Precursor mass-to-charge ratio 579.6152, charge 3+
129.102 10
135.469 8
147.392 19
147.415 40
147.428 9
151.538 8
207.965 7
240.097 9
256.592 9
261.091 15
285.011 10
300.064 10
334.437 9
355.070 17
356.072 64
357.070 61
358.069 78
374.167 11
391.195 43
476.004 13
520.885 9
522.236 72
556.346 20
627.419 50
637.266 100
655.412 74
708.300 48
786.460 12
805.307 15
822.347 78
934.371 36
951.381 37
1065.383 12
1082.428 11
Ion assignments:
391.195: y3
522.236: y4
637.266: y5
708.300: y6
822.347: y7
951.381: y8
1082.428: y9
129.102: b2^2+
556.346: b5
655.412: b6
786.460: b7
374.167: y3-17
805.307: y7-17
934.371: y8-17
1065.383: y9-17
627.419: a6
261.091: int(ME)
Top candidate: KKVEAVMENADMSER - 99%
Formula: C70H121N21O26S2 | Error: +0.3 ppm | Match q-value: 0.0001 | Neutral mass: 1735.824 Da

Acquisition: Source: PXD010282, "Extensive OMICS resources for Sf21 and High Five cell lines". The study covers Spodoptera frugiperda and Trichoplusia ni. Conditions of this sample: strain: High Five; material: cells; extract: tryptic peptides, high pH reversed-phase prefractionated; method: MaxQuant Andromeda peak list, HCD FTMS. Proteins were subjected to digestion with trypsin. Fragment peaks have been charge-reduced to 1+ wherever their charge could be determined.